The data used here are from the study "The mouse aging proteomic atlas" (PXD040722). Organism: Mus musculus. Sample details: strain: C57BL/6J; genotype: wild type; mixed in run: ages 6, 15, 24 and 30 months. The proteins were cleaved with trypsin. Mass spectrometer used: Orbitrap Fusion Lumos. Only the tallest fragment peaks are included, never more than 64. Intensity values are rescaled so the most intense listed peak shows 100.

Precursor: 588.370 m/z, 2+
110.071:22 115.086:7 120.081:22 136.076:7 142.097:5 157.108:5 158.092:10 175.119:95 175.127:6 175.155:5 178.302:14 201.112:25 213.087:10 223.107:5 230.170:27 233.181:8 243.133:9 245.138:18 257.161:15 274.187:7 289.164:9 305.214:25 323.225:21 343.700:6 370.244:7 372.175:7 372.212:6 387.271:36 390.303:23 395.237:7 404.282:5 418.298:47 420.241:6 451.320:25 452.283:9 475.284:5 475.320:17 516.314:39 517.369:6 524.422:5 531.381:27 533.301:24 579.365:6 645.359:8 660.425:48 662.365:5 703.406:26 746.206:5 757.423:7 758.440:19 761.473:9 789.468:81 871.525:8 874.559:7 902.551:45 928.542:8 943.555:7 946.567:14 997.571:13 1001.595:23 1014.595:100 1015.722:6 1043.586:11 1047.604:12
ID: [TMTpro]-LLEELVR
Conf.: very strong
Mods: a TMTpro tag on the N-terminus
Calculated mass: 1174.7246 Da
Intensity explained: 50%
Bond coverage: 6 of 6
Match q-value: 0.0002
Source protein: Mitogen-activated protein kinase kinase kinase 5 (Map3k5, O35099)
Species: Mus musculus
Neutral mass: 1174.725 Da
Residues whose order the peaks leave open: none
Annotation: 175.119: y1; 789.468: b4; 660.425: b3; 418.298: b1; 902.551: b5; 516.314: y4; 387.271: y3; 531.381: b2; 305.214: cleaved tag; 390.303: a1; 758.440: y6; 257.161: y2-NH3; 158.092: y1-NH3; 243.133: internal LE; 761.473: a4; 645.359: y5; 874.559: a5; 372.175: internal LEE; 274.187: y2; 370.244: y3-NH3; 579.365: precursor-H2O^2; 157.108: y1-H2O